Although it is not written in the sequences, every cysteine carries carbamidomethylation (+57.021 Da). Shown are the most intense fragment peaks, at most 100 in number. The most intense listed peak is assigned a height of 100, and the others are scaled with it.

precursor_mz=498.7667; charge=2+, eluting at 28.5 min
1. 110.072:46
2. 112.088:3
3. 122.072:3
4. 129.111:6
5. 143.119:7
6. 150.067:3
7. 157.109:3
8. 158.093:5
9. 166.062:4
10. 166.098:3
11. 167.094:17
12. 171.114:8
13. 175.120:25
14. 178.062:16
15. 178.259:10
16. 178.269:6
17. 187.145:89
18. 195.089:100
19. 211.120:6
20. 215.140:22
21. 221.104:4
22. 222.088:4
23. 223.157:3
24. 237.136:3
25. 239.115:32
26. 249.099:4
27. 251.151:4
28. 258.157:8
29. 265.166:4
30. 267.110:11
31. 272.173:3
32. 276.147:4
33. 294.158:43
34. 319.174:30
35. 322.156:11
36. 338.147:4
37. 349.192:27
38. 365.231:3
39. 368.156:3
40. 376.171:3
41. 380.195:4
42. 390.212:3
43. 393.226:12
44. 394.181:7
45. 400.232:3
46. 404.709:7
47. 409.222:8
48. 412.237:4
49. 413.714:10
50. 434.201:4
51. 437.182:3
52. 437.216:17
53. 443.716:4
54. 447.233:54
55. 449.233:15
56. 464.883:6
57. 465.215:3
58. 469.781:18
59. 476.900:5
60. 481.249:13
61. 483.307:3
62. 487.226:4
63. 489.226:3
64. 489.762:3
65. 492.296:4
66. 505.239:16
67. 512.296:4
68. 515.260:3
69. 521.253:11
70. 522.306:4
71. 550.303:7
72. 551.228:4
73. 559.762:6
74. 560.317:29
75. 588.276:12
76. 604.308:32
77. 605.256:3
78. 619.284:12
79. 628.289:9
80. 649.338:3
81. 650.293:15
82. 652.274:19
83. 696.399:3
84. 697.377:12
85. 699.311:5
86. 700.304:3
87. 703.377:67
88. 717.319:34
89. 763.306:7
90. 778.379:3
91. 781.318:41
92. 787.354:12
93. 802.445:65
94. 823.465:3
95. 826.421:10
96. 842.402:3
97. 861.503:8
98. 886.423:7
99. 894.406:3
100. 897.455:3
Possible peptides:
* VAEHIGASGR (secure, 99%)
Formula: C41H69N15O14
Calculated monoisotopic mass: 995.5148 Da
Precursor mass error: +4.0 ppm
Share of listed intensity explained: 27%
Backbone bonds with an ion: 8 of 9
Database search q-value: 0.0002
Protein match: Oxidoreductase protein (RHE_CH01730, Q2K9G1)
Location: 487-496
Protein's organism: Rhizobium etli
Assignments: imm. H (110.072), imm. R-NH3 (112.088), a2 (143.119), y1-H2O (157.109), y1-NH3 (158.093), b2 (171.114), y1 (175.120), y3 (319.174), internal AEH (338.147), y7++ (349.192), internal EHI (380.195), y4 (390.212), y8-H2O++ (404.709), a4 (409.222), y8++ (413.714), b4 (437.216), y5 (447.233), y9++ (449.233), p-H2O++ (489.762), a5 (522.306), b5 (550.303), y6 (560.317), y7 (697.377), y8 (826.421), y9 (897.455)

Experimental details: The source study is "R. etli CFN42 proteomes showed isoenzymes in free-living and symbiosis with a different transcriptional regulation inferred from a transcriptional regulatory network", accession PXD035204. The origin of the sample is Rhizobium etli CFN 42. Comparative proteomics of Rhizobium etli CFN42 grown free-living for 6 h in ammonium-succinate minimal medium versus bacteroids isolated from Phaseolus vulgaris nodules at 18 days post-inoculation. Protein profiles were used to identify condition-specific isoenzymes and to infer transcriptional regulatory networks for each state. The sample: strain: CFN42; material: bacteroids from root nodules; setting: symbiosis with Phaseolus vulgaris; time: 18 days post-inoculation. The protein sample was treated with trypsin for digestion. The instrument was LTQ, and the fragmentation method was HCD.